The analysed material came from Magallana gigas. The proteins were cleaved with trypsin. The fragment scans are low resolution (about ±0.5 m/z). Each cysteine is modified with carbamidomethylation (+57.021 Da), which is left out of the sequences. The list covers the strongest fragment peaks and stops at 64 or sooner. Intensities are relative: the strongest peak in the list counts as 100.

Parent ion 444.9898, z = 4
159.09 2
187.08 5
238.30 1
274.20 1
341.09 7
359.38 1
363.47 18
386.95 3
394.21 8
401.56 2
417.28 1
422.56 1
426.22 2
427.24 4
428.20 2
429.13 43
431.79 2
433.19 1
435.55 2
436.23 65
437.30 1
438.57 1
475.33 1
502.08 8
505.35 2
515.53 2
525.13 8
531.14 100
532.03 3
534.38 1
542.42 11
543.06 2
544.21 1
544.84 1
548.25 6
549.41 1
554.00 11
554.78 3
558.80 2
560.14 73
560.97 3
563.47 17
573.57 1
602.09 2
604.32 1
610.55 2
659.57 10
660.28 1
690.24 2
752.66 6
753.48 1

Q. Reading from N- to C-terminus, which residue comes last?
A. It is lysine (K).

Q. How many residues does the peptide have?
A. 15 amino acid residues.

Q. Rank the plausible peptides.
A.
1) VSSWDDLKELESLKK (confidence 0.99)

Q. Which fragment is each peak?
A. b2 at 187.08, y9(3+) at 363.47, y12(3+) at 502.08, y13-H2O(3+) at 525.13, b9(2+) or y13(3+) at 531.14, y14-H2O(3+) at 554.00, y14(3+) at 560.14, y11(2+) at 659.57, y12(2+) at 752.66

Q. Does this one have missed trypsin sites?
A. 2, C-terminal to K8 and K14.

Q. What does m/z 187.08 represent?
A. The peak at m/z 187.08 is assigned to b2, which represents the first 2 residues (VS), charge 1+.

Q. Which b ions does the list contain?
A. b2.

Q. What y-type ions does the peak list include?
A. y9, y11, y12 and y14.